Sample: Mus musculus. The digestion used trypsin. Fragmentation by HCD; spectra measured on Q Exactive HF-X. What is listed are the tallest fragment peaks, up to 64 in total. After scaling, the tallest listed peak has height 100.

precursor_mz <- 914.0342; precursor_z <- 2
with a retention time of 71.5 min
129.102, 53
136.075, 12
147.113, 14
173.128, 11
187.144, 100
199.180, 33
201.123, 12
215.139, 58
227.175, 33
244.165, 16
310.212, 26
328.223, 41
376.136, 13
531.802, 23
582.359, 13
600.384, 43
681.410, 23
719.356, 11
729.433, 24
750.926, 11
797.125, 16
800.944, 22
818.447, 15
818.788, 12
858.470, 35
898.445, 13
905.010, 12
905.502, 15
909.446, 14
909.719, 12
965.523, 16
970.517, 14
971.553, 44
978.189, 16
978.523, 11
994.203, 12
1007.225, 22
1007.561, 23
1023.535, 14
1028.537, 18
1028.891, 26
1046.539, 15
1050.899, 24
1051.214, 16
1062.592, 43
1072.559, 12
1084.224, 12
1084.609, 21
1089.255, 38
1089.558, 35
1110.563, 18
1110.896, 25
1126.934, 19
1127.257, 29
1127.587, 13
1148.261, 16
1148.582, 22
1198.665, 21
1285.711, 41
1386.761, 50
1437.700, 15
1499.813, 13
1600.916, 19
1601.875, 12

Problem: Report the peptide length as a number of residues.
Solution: Peptide length = 16 residues.

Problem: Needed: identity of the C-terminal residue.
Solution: Lysine, i.e. K.

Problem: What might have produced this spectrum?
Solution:
1. ILTLTSNLLEEPLSRK, 99%

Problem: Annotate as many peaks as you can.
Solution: 129.102 y1-H2O, 147.113 y1, 199.180 a2, 227.175 b2, 310.212 b3-H2O, 328.223 b3, 600.384 y5, 729.433 y6, 800.944 y14 2+, 858.470 y7, 971.553 y8, 1198.665 y10, 1285.711 y11, 1386.761 y12

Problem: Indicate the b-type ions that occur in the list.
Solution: b2 and b3.

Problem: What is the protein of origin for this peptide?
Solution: Interferon-induced very large GTPase 1 (Gvin1, Q80SU7), residues 1784 to 1799.

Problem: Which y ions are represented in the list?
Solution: y1, y5, y6, y7, y8, y10, y11, y12 and y14.

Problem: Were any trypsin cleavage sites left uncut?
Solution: 1, on the C-terminal side of R15.